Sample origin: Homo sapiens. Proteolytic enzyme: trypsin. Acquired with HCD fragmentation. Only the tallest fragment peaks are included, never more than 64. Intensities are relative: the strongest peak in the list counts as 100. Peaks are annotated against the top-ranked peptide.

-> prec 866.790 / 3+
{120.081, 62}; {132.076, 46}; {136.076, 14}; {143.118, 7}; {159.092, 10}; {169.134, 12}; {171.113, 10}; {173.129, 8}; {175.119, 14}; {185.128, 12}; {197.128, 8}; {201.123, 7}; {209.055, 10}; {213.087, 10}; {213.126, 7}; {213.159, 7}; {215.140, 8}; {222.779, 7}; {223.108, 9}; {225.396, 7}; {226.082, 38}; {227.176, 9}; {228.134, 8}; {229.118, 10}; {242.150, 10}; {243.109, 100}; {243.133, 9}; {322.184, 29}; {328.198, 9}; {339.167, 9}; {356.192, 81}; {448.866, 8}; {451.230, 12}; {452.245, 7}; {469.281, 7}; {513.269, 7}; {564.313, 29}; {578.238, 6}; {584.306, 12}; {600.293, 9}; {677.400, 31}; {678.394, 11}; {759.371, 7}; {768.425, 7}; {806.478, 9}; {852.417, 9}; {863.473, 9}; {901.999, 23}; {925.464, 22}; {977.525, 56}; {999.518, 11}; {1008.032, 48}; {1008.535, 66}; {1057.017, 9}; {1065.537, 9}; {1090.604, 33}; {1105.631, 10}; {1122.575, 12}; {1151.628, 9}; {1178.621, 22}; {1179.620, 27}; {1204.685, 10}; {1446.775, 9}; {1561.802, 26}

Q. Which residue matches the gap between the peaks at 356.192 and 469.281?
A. Gap 113.089: leucine or isoleucine (L/I), residue mass 113.084.

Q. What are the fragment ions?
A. 120.081 -> Imm-F; 159.092 -> Imm-W; 175.119 -> y1; 201.123 -> internal LD-CO; 213.087 -> internal DP; 215.140 -> internal LE-CO; 226.082 -> b2-NH3; 227.176 -> internal LL; 228.134 -> internal IN; 229.118 -> internal LD; 242.150 -> internal QL; 243.109 -> b2; 243.133 -> internal LE; 322.184 -> y2; 328.198 -> a3; 339.167 -> b3-NH3; 356.192 -> b3; 451.230 -> y3; 452.245 -> b4-NH3; 469.281 -> b4; 564.313 -> y4; 584.306 -> b5; 677.400 -> y5; 863.473 -> y6; 901.999 -> y14^2+; 977.525 -> y7; 999.518 -> y16-NH3^2+; 1008.032 -> y16^2+; 1008.535 -> y16^2+ isotope; 1057.017 -> y17-NH3^2+; 1065.537 -> y17^2+; 1090.604 -> y8; 1178.621 -> y19^2+; 1446.775 -> y11; 1561.802 -> y12

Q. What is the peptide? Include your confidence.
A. NQLLDPDIKDDQIINWLLEFR
Estimated probability: 0.99
Could also be: none

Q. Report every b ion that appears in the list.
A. b2, b3, b4 and b5.